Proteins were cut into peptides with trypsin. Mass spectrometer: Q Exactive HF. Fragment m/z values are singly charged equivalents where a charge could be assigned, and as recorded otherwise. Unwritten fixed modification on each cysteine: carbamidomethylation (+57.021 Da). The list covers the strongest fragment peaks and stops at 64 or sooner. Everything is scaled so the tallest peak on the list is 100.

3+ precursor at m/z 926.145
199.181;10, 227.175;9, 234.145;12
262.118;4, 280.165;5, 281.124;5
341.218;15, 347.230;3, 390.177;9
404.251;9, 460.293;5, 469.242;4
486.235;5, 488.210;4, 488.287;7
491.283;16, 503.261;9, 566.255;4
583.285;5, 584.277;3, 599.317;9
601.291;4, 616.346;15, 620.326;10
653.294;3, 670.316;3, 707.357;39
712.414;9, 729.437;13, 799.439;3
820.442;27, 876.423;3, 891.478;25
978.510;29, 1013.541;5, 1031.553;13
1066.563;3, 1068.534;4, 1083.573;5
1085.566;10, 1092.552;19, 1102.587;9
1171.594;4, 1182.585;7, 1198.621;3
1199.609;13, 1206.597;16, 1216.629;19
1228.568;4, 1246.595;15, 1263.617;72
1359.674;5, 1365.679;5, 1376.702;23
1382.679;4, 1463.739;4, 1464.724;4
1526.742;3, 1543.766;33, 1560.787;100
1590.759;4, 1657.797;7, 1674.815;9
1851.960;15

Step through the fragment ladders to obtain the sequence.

The precursor sits at m/z 926.145 with charge 3+, so the neutral mass is 2775.413 Da.

y fragments, read from the C-terminus, starting with one water and one proton (19.018):
y2 234.145: +215.127 = tentatively K + S, order unknown
y3 347.230: +113.085 = L/I
y4 404.251: +57.021 = G
y5 491.283: +87.032 = S
y6 620.326: +129.043 = E
y7 707.357: +87.031 = S
y8 820.442: +113.085 = L/I
y9 891.478: +71.036 = A
y10 978.510: +87.032 = S
y11 1092.552: +114.042 = N
y12 1206.597: +114.045 = N
y13 1263.617: +57.020 = G
y14 1376.702: +113.085 = L/I
y15 1463.739: +87.037 = S
y16 1560.787: +97.048 = P
Last y ion to MH+: 1215.63 = a gap, left open

b fragments, read from the N-terminus, starting with one proton (1.007):
b2 227.175: +226.168 = a gap consistent with L/I + L/I
b3 341.218: +114.043 = N
b4 488.287: +147.069 = F
b5 616.346: +128.059 = Q
b(n) 1031.553: +415.207 = a gap, left open
b(n) 1102.587: +71.034 = A
b(n) 1216.629: +114.042 = N

Result: <gap 226.168>NFQ<gap 415.207>ANPSLGNNSALSESGL<gap 215.127>, incomplete where a mass is shown. L stands for leucine or isoleucine, which have the same mass.

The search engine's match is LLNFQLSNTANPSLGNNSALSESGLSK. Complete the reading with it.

- LL: calculated 226.168, observed 226.168
- LSNT: calculated 415.207, observed 415.207
- SK: calculated 215.127, observed 215.127
Total: 2775.404 Da calculated, 2775.413 Da from the precursor.

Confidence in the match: 0.99
Ions assigned:
* 234.145 = y2 +SK
* 347.230 = y3 +L
* 404.251 = y4 +G
* 491.283 = y5 +S
* 620.326 = y6 +E
* 707.357 = y7 +S
* 820.442 = y8 +L
* 891.478 = y9 +A
* 978.510 = y10 +S
* 1092.552 = y11 +N
* 1206.597 = y12 +N
* 1263.617 = y13 +G
* 1376.702 = y14 +L
* 1463.739 = y15 +S
* 1560.787 = y16 +P
* 227.175 = b2 +LL
* 341.218 = b3 +N
* 488.287 = b4 +F
* 616.346 = b5 +Q
* 1031.553 = b9
* 1102.587 = b10 +A
* 1216.629 = b11 +N
* 1246.595 = y13-NH3
* 1359.674 = y14-NH3
* 1543.766 = y16-NH3
* 1657.797 = y17-NH3
* 599.317 = b5-NH3
* 799.439 = b7-NH3
* 1013.541 = b9-H2O
* 1085.566 = b10-NH3
* 1198.621 = b11-H2O
* 1199.609 = b11-NH3
* 199.181 = a2
* 460.293 = a4
* 262.118 = NF internal
* 390.177 = NFQ internal
* 469.242 = PSLGN internal
* 503.261 = LNFQ internal
* 583.285 = PSLGNN internal